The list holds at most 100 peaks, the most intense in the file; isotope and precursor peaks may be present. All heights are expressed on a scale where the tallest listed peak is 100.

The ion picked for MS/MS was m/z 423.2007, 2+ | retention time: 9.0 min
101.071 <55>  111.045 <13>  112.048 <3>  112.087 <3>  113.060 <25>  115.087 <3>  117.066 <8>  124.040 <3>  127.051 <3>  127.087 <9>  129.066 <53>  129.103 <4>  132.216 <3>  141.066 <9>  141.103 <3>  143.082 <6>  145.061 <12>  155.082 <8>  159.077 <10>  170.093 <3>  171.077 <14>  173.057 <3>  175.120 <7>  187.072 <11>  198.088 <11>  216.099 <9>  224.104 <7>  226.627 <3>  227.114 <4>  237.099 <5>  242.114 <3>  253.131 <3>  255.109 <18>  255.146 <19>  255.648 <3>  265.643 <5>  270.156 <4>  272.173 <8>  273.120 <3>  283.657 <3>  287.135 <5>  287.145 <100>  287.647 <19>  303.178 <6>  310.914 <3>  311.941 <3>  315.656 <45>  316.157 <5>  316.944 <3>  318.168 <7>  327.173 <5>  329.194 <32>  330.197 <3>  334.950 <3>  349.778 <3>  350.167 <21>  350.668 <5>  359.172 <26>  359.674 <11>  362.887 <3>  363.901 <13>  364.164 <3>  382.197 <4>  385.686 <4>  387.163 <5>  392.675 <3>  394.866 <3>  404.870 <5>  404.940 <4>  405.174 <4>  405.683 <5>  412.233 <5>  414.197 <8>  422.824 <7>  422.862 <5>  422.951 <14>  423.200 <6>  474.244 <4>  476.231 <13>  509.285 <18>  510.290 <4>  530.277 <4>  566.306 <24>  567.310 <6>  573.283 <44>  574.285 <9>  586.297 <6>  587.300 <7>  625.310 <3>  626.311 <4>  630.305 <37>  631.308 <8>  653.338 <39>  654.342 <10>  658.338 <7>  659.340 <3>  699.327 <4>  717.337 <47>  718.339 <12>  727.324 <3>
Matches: {"GASGPM[Oxidation]GPR": 0.98}
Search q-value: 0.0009
Peptide ends: one end was not made by the enzyme
Identified fragments: 101.071 (a2); 112.087 (R-NH3 immonium); 117.066 (internal-SG-CO); 127.051 (internal-SG-H2O); 127.087 (internal-GP-CO); 129.066 (b2); 141.066 (internal-AS-H2O); 145.061 (internal-SG); 155.082 (internal-GP); 159.077 (internal-AS); 175.120 (y1); 198.088 (b3-H2O); 216.099 (b3); 224.104 (internal-SGP-H2O); 242.114 (internal-SGP); 255.109 (b4-H2O); 255.146 (y2-NH3); 272.173 (y2); 273.120 (b4); 283.657 (y6-CH4SO^2); 287.145 (y5^2); 287.647 (y5^2 M+1); 315.656 (y6^2); 316.157 (y6^2 M+1); 327.173 (y7-CH4SO^2); 329.194 (y3); 330.197 (y3 M+1); 350.167 (y7-H2O^2); 350.668 (y7-H2O^2 M+1); 359.172 (y7^2); 359.674 (y7^2 M+1); 385.686 (y8-H2O^2); 412.233 (y4-CH4SO); 414.197 (precursor-H2O^2); 423.200 (precursor^2); 476.231 (y4); 509.285 (y5-CH4SO); 510.290 (y5-CH4SO M+1); 566.306 (y6-CH4SO); 567.310 (y6-CH4SO M+1); 573.283 (y5); 574.285 (y5 M+1); 630.305 (y6); 631.308 (y6 M+1); 653.338 (y7-CH4SO); 654.342 (y7-CH4SO M+1); 699.327 (y7-H2O); 717.337 (y7); 718.339 (y7 M+1)

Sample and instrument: Large felid subfossils from the Japanese Archipelago, long assumed to be tigers, were examined by ancient DNA, palaeoproteomics and radiocarbon dating to resolve their identity. Palaeoproteomics checked ancient bone peptides for lion- or tiger-diagnostic variants, using reference proteomes generated from bones of a modern museum lion and tiger; these runs are the modern reference specimens. Modern bone powder (20 mg) incubated in 50 mM ammonium bicarbonate at 65 °C, BCA-quantified, 20 µg digested overnight with trypsin, C18 StageTip cleanup; nanoLC C18 15 cm column, 77-min gradient, Orbitrap DDA. Digestion: trypsin. Recorded with HCD fragmentation (instrument: Orbitrap Exploris 480).